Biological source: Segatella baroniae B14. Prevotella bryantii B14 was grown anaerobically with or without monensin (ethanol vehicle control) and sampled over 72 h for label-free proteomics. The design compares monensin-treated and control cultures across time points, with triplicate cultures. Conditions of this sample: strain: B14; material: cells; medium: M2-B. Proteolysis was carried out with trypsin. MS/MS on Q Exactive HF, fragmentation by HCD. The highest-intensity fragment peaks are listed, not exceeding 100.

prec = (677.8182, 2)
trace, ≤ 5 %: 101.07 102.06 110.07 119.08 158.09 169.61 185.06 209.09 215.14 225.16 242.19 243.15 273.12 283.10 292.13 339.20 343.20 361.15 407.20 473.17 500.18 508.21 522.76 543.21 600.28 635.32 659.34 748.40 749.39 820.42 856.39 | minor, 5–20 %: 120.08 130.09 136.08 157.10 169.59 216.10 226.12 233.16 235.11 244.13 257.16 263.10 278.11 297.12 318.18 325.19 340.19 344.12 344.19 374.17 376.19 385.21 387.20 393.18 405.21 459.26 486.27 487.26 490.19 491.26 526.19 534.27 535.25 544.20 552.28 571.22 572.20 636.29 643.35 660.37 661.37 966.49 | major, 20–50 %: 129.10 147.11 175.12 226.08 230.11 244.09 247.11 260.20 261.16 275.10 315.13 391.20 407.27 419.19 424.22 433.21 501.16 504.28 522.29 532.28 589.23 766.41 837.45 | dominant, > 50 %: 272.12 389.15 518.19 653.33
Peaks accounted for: 101.07 [imm(Q)]; 102.06 [imm(E)]; 129.10 [y1-H2O]; 130.09 [y1-NH3]; 136.08 [imm(Y)]; 147.11 [y1]; 215.14 [IT internal]; 216.10 [NE-CO internal]; 226.08 [NE-H2O internal]; 230.11 [TQ internal]; 243.15 [y2-H2O]; 244.09 [NE internal]; 244.13 [y2-NH3]; 247.11 [a2]; 261.16 [y2]; 275.10 [b2]; 278.11 [YN internal]; 292.13 [QY internal]; 297.12 [NEA-H2O internal]; 315.13 [NEA internal]; 325.19 [ITQ-H2O internal]; 343.20 [ITQ internal]; 361.15 [a3]; 389.15 [b3]; 393.18 [TQY internal]; 407.20 [y3-NH3]; 424.22 [y3]; 490.19 [a4]; 500.18 [b4-H2O]; 501.16 [b4-NH3]; 518.19 [b4]; 534.27 [y4-H2O]; 535.25 [y4-NH3]; 552.28 [y4]; 571.22 [b5-H2O]; 572.20 [b5-NH3]; 589.23 [b5]; 635.32 [y5-H2O]; 653.33 [y5]; 748.40 [y6-H2O]; 749.39 [y6-NH3]; 766.41 [y6]; 820.42 [y7-NH3]; 837.45 [y7]; 966.49 [y8]
Peptide: [Gln->pyro-Glu]-QYNEAITQYNK
Confidence: 99%
PTMs: cyclisation to pyroglutamate on the N-terminus
Molecular formula: C60H87N15O21
Calculated monoisotopic mass: 1353.6201 Da
Error: +1.3 ppm
Intensity explained: 57%
From protein: TPR domain protein (PBR_1107, D8E017)
Protein positions: 273-283
Species: Segatella baroniae
Measured neutral mass: 1353.622 Da